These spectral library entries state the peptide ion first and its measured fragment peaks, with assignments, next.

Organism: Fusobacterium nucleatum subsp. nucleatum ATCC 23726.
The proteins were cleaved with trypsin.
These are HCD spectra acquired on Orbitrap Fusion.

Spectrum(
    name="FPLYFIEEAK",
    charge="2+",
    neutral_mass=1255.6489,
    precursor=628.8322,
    peak_list=[(120.0808, 939, "Imm-F"), (129.1023, 324, "y1-H2O"), (130.0863, 162, "y1-NH3"), (133.0860, 245), (136.0757, 337, "Imm-Y"), (147.1129, 261, "y1"), (157.1337, 116), (159.0918, 62), (173.4459, 55), (173.4552, 380), (175.1189, 58), (177.1121, 41), (183.1493, 999, "int(PL-CO)"), (185.1290, 82), (193.0975, 86), (199.1807, 94), (200.1397, 91, "y2-H2O"), (201.1235, 74, "y2-NH3"), (211.1443, 610, "int(PL)"), (215.1391, 49, "int(IE-CO)"), (217.1338, 525, "a2"), (218.1502, 437, "y2"), (227.1757, 67), (233.1652, 160, "int(FI-CO)"), (243.1343, 102, "int(IE)"), (244.0928, 66), (244.1658, 91), (245.1287, 476, "b2"), (249.1601, 176, "int(LY-CO)"), (251.1035, 50), (259.0929, 97, "int(EE)"), (261.1601, 113, "int(FI)"), (277.1551, 236, "int(LY)"), (279.0981, 47), (283.1444, 137, "int(YF-CO)"), (311.1395, 266, "int(YF)"), (312.1196, 40, "int(EEA-H2O)"), (329.1826, 274, "y3-H2O"), (330.1301, 103, "int(EEA)"), (340.2015, 40, "b3-H2O"), (347.1930, 226, "y3"), (358.2130, 119, "b3"), (372.1772, 128, "int(IEE)"), (374.2079, 292, "int(PLY)"), (390.2031, 104, "int(FIE)"), (424.2235, 239, "int(LYF)"), (443.2139, 49, "int(IEEA)"), (458.2252, 160, "y4-H2O"), (476.2358, 397, "y4"), (493.2823, 150, "a4"), (519.2449, 136, "int(FIEE)"), (521.2764, 218, "b4"), (553.2674, 91, "int(YFIE)"), (555.2974, 90, "y9^2+"), (569.2245, 51), (589.3200, 330, "y5"), (590.2822, 41), (634.3591, 46, "int(PLYFI)"), (682.3095, 75), (736.3887, 567, "y6"), (745.4241, 78), (899.4518, 881, "y7"), (1012.5342, 456, "y8"), (1109.5848, 63, "y9")]
)
Match confidence: firm

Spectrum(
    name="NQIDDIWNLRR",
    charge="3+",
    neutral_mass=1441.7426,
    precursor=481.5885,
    peak_list=[(129.1025, 132), (132.0770, 279), (136.0759, 115), (143.1181, 60), (147.1130, 87), (158.0928, 56, "y1-NH3"), (159.0920, 241, "Imm-W"), (167.0455, 61), (175.1193, 491, "y1"), (181.0612, 70), (183.1496, 68), (184.0721, 80), (185.1653, 52), (197.1289, 110), (199.1810, 95), (201.1238, 169, "int(ID-CO)"), (209.0562, 163), (218.1504, 97), (226.0828, 215, "b2-NH3"), (229.1189, 85, "int(ID)"), (231.0618, 52, "int(DD)"), (235.1083, 74), (243.1094, 141, "b2"), (244.0935, 52), (252.1349, 64), (262.1194, 89), (267.1169, 69), (277.1191, 120), (279.6778, 68, "y4^2+"), (280.1300, 79), (293.1620, 86), (294.1457, 114), (304.1623, 82), (322.1406, 53), (332.1940, 65), (344.1460, 166, "int(IDD)"), (355.6914, 71), (364.2045, 61, "y5-NH3^2+"), (372.7178, 300, "y5^2+"), (427.2786, 69, "y3-NH3"), (429.2599, 999, "y6^2+"), (478.2623, 50, "y7-NH3^2+"), (479.2626, 176), (486.7736, 526, "y7^2+"), (504.3195, 89), (535.2817, 84, "y8-H2O^2+"), (541.3221, 281, "y4-NH3"), (544.2872, 664, "y8^2+"), (549.2790, 80), (550.2989, 53), (558.3486, 79, "y4"), (588.3271, 55), (600.8295, 286, "y9^2+"), (605.8220, 65), (656.3472, 59, "y10-NH3^2+"), (665.3274, 62), (684.3964, 64), (701.4104, 65), (727.4016, 401, "y5-NH3"), (736.3649, 141), (744.4282, 74, "y5"), (840.4854, 61, "y6-NH3"), (955.5120, 52, "y7-NH3"), (1070.5394, 71, "y8-NH3")]
)
Match confidence: firm

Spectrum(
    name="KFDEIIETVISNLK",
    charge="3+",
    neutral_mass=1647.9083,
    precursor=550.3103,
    peak_list=[(147.1127, 151, "y1"), (167.0815, 46), (173.1284, 209, "int(TV-CO)"), (173.4485, 166), (173.4580, 140), (185.1649, 109, "int(VI-CO)"), (195.0764, 91), (197.1648, 85), (199.1807, 48), (200.1393, 89), (201.1234, 141, "int(TV)"), (202.0823, 183, "int(SN)"), (213.0871, 127), (213.1597, 43, "int(VI)"), (215.1390, 60, "int(EI-CO)"), (243.1341, 93, "int(EI)"), (245.0769, 87, "int(DE)"), (248.1759, 71, "a2"), (260.1971, 206, "y2"), (263.1030, 80, "int(FD)"), (266.1504, 65), (294.1452, 43), (297.1561, 98, "int(ISN-H2O)"), (312.1558, 66, "int(ETV-H2O)"), (315.1667, 283, "int(ISN)"), (326.1717, 60), (330.1662, 61, "int(ETV)"), (357.2136, 109, "y3-NH3"), (358.1616, 140, "int(DEI)"), (373.1874, 69, "b3-H2O"), (374.2404, 194, "y3"), (391.1983, 146, "b3"), (392.1460, 196, "int(FDE)"), (397.2460, 41), (400.2564, 84), (425.2405, 42), (428.2508, 89, "int(ISNL)"), (444.2466, 82, "y4-NH3"), (461.2728, 816, "y4"), (471.2472, 55, "int(DEII)"), (474.2358, 64), (477.2357, 51), (492.2476, 40, "a4"), (502.2308, 116, "b4-H2O"), (505.2303, 92, "int(FDEI)"), (520.2412, 199, "b4"), (556.3445, 46, "y5-H2O"), (574.3570, 999, "y5"), (587.3198, 40), (605.3306, 342, "a5"), (615.3143, 144, "b5-H2O"), (633.3256, 723, "b5"), (673.4258, 278, "y6"), (718.4151, 119, "a6"), (728.3982, 39, "b6-H2O"), (746.4102, 308, "b6"), (774.4740, 269, "y7"), (867.4929, 43), (875.4521, 125, "b7"), (885.5063, 121, "y8-H2O"), (903.5165, 157, "y8"), (958.4894, 117, "b8-H2O"), (976.5019, 66, "b8"), (998.5895, 47, "y9-H2O")]
)
Match confidence: firm

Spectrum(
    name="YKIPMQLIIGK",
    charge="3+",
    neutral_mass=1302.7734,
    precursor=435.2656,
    peak_list=[(119.0493, 54), (127.0868, 342), (129.1024, 759, "y1-H2O"), (130.0865, 247, "y1-NH3"), (136.0759, 594, "Imm-Y"), (147.1130, 368, "y1"), (153.1025, 69), (166.0614, 45), (173.4553, 70), (175.0903, 115), (186.1241, 189, "y2-H2O"), (187.1080, 62, "y2-NH3"), (197.1288, 54), (199.1809, 282, "int(LI-CO)"), (200.1396, 45), (201.1060, 101, "int(PM-CO)"), (204.1347, 999, "y2"), (209.1037, 87), (214.1554, 65, "int(QL-CO)"), (224.1398, 46), (224.1763, 66), (227.1759, 160, "int(LI)"), (229.1010, 118, "int(PM)"), (237.6579, 102), (241.1124, 53), (242.1504, 96, "int(QL)"), (246.1274, 59), (252.0807, 56), (252.1712, 59), (254.1505, 125), (260.1975, 82), (269.1074, 166), (270.1819, 131), (275.1396, 60, "b2-NH3"), (278.1141, 113), (279.1766, 51), (292.1663, 234, "b2"), (313.1556, 60), (317.2191, 596, "y3"), (338.2084, 62), (339.2400, 68, "int(KIP)"), (340.1446, 106), (355.2350, 96, "int(QLI)"), (357.1602, 208, "int(PMQ)"), (367.2350, 168), (385.1913, 65), (387.2402, 138, "b3-H2O"), (391.1985, 111), (400.1482, 73), (403.1985, 47), (405.2505, 346, "b3"), (430.3033, 174, "y4"), (443.2660, 104), (453.2226, 48), (470.2443, 116, "int(IPMQ)"), (471.1850, 66), (498.2758, 85), (502.3038, 129, "b4"), (516.2834, 71), (543.3878, 98, "y5"), (599.2950, 61), (650.3864, 45), (654.4204, 88, "y6-NH3"), (834.5095, 45)]
)
Match confidence: firm

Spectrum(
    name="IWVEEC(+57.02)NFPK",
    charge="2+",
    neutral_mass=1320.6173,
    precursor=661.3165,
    peak_list=[(120.0808, 135, "Imm-F"), (129.1024, 195, "y1-H2O"), (130.0653, 76), (130.0864, 66, "y1-NH3"), (132.0809, 112), (136.0758, 155), (141.1023, 999), (147.1129, 141, "y1"), (159.0919, 333, "Imm-W"), (170.0603, 68), (171.1130, 125), (173.1287, 115), (175.1192, 155), (186.1244, 56), (187.0868, 234), (201.1237, 117), (226.1554, 144, "y2-H2O"), (227.1549, 61), (229.1186, 112), (233.1289, 143), (240.1346, 121), (241.1339, 102), (244.1660, 390, "y2"), (258.1453, 136), (258.1607, 192), (261.1240, 85), (272.1763, 637, "a2"), (275.0814, 128), (300.1712, 571, "b2"), (325.2240, 55), (332.1613, 93), (371.2083, 72), (385.2565, 67), (386.1136, 86, "int(EC(+57.02)N-H2O)"), (391.2350, 183, "y3"), (401.1133, 59), (401.2879, 55), (404.1243, 57, "int(EC(+57.02)N)"), (420.2285, 100), (422.1503, 101, "int(C(+57.02)NF)"), (505.2777, 85, "y4"), (533.1724, 62), (548.3199, 97), (551.1929, 52, "int(EC(+57.02)NF)"), (551.2689, 115), (665.3096, 171, "y5"), (680.2359, 93), (680.3113, 97), (693.3940, 99), (779.3043, 100), (779.3809, 59), (792.4633, 101), (794.3524, 210, "y6"), (863.4995, 161), (866.4125, 113), (905.3839, 72, "y7-H2O"), (923.3942, 425, "y7"), (934.5371, 286), (953.4442, 295), (1022.4622, 550, "y8"), (1097.5997, 290), (1194.6526, 329), (1208.5403, 71, "y9"), (1210.5773, 88)]
)
Match confidence: firm